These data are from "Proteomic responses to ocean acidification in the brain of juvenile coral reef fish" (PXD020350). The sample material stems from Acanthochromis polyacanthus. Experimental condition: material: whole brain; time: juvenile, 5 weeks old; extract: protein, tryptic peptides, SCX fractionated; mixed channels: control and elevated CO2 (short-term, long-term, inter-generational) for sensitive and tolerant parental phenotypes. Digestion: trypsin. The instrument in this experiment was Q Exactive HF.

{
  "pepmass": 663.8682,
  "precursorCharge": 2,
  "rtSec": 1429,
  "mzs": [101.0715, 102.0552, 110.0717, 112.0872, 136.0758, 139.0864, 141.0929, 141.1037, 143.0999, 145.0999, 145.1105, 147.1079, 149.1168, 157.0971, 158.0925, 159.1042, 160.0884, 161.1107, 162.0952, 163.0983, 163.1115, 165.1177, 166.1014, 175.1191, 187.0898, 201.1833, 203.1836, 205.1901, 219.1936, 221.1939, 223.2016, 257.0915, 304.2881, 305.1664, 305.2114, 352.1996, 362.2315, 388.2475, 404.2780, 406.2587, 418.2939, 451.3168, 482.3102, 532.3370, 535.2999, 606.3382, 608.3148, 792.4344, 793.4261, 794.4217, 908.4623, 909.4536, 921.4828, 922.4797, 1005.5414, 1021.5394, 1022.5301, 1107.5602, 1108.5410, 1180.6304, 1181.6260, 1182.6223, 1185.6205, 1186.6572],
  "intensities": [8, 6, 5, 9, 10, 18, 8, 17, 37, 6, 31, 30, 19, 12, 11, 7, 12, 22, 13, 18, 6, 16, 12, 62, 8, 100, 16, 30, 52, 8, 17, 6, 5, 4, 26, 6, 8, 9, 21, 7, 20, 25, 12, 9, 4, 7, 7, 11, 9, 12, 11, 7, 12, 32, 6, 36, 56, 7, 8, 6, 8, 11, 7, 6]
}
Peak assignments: y1 175.1191 | y5 608.3148 | y7 792.4344 | y8 921.4828 | b1 406.2587 | b2 535.2999 | b3 606.3382 | b7 1005.5414 | y1-NH3 158.0925 | y6-H2O++ 352.1996 | imm(Q) 101.0715 | imm(E) 102.0552 | imm(R-NH3) 112.0872 | cleaved tag 305.2114
Top hit: (itraq8)-TEALSQAFR
Confidence: 0.90
Mods: an iTRAQ 8-plex tag on the N-terminus
Error: -2.1 ppm
Matched intensity: 17%
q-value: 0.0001
Neutral mass: 1325.722 Da
Stretches of unproven order: S5-A7